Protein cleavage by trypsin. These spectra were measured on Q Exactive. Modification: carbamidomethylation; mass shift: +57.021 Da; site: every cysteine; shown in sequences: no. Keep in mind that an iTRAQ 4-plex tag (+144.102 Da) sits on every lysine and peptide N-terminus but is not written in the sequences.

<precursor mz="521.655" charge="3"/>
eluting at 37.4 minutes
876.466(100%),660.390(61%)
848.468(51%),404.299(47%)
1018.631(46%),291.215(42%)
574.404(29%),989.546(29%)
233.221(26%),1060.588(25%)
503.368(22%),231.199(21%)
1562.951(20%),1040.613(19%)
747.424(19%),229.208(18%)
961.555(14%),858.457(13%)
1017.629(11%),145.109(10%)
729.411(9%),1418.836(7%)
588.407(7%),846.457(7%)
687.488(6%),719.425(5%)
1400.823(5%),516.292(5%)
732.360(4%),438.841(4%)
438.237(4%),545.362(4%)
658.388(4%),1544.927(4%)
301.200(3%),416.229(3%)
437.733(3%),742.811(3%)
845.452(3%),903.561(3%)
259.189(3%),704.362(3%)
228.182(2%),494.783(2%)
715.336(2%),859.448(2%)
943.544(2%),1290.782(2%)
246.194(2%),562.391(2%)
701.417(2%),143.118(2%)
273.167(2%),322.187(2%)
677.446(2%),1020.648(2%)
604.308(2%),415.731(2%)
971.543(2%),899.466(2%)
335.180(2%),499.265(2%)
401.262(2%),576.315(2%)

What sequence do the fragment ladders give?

For precursor m/z 521.655 and charge 3+: neutral mass 1561.943 Da.

Beginning at water plus a proton (19.018), read the y ions from the C-terminus:
y1 291.215: +272.197 = K(+144.10)
y2 404.299: +113.084 = L/I
y3 503.368: +99.069 = V
y4 574.404: +71.036 = A
y5 687.488: +113.084 = L/I
y7 903.561: +216.073 = a gap that may be D + T, or E + S (this step gives no order)
y9 1290.782: +387.221 = a gap that may be D + K(+144.10) (this step gives no order)
Gap between the last y ion and the whole peptide (MH+): 272.17 = Q with the terminal +144.10

We read the b series from the N-terminus, starting from a proton (1.007):
b1 273.167: +272.160 = Q with the terminal +144.10
b2 545.362: +272.195 = K(+144.10)
b3 660.390: +115.028 = D
b4 747.424: +87.034 = S
b5 876.466: +129.042 = E
b6 989.546: +113.080 = L/I
b7 1060.588: +71.042 = A
Subtract the last b ion from the whole peptide (MH+, less water): 484.35 = an open gap

matched_peptide = QKDSEIAVLK; calculated_mass = 1561.940 Da. These steps cannot tell L from I.

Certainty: confident, 99%
What each peak is: 145.109 [intact tag], 273.167 [b1], 291.215 [y1], 322.187 [b3-17^2], 404.299 [y2], 503.368 [y3], 545.362 [b2], 574.404 [y4], 604.308 [int. KDSE], 660.390 [b3], 687.488 [y5], 719.425 [a4], 729.411 [b4-18], 747.424 [b4], 848.468 [a5], 858.457 [b5-18], 876.466 [b5], 903.561 [y7], 961.555 [a6], 971.543 [b6-18], 989.546 [b6], 1060.588 [b7], 1290.782 [y9], 1562.951 [prec]